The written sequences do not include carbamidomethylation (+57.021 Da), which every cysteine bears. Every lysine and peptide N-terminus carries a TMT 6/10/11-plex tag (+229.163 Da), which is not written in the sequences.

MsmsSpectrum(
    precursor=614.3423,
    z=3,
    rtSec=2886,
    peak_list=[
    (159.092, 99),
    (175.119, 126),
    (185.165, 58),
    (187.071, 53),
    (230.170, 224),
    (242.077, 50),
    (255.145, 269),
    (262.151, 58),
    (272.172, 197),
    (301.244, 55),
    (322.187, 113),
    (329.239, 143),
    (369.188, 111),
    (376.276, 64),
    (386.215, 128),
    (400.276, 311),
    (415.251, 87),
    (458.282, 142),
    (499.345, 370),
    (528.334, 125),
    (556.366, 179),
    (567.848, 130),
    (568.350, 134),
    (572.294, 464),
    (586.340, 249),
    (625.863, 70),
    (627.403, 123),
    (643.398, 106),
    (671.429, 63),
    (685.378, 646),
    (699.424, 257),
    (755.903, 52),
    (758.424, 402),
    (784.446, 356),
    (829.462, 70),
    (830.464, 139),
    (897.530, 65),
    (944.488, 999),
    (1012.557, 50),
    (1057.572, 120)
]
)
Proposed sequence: VAVGSDADLVIWNPR
Certainty: 0.99
Mods: only the fixed ones
Theoretical neutral mass: 1840.0046 Da
Bonds covered: 14 of 14
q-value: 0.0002
From protein: Dihydropyrimidinase-related protein 4 (Dpysl4, Q62951)
Location: 393-407
Neutral mass: 1840.005 Da
Peak identities:
944.488  b8
685.378  y5
572.294  y4
758.424  b6
499.345  b3
784.446  y6
400.276  b2
255.145  y2-NH3
230.170  tag ion
272.172  y2
556.366  b4
329.239  b1
386.215  y3
175.119  y1
1057.572  b9
369.188  y3-NH3
643.398  b5
159.092  imm W
829.462  b7
897.530  y7
301.244  a1
187.071  DA internal
1012.557  y8

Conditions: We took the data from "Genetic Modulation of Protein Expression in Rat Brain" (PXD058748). Species sampled: Rattus norvegicus. Sample conditions: material: whole brain. enzyme=trypsin. MS2 spectra: HCD, acquired on Orbitrap Fusion.